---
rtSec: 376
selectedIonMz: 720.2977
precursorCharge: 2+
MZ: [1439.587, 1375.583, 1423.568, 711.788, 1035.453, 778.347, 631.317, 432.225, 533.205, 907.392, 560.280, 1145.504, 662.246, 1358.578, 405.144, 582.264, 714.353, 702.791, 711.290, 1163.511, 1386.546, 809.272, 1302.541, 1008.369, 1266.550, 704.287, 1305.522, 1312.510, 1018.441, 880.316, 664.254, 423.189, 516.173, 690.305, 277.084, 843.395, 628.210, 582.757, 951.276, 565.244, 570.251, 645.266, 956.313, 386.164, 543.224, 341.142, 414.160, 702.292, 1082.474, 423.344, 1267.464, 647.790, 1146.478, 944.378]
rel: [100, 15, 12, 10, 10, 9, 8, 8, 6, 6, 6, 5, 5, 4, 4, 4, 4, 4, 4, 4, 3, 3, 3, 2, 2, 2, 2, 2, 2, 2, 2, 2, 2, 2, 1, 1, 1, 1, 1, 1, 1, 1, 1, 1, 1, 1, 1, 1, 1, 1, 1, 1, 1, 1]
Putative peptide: M(+15.99)EQQEM(+15.99)AQQER, high, 99%
Elemental formula: C54H90N18O24S2
Mass error: -0.6 ppm
Share of listed intensity explained: 75%
Cleavages seen: 7 of 10
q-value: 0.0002
Organism: Homo sapiens
Measured neutral mass: 1438.581 Da
Order not shown by the fragments: M1-E2, Q9-R11
Fragment ions:
432.23	y3
560.28	y4
631.32	y5
778.35	y6
907.39	y7
1035.45	y8
1163.51	y9
582.26	y9²⁺
277.08	b2
405.14	b3
533.21	b4
662.25	b5
809.27	b6
880.32	b7
1008.37	b8
714.35	y6-CH4SO
843.40	y7-CH4SO
1018.44	y8-NH3
1145.50	y9-H2O
1146.48	y9-NH3
516.17	b4-NH3
944.38	b8-CH4SO
711.29	prec-H2O²⁺
711.79	prec-NH3²⁺
1439.59	prec
386.16	internal EQQ

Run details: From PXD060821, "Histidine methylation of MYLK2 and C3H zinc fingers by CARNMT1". Organisms in this study: Caenorhabditis elegans and Homo sapiens. Recorded for this sample: strain: Flp-In T-REx 293 (HEK293-derived). The sample was digested using trypsin. Instrument: timsTOF Pro.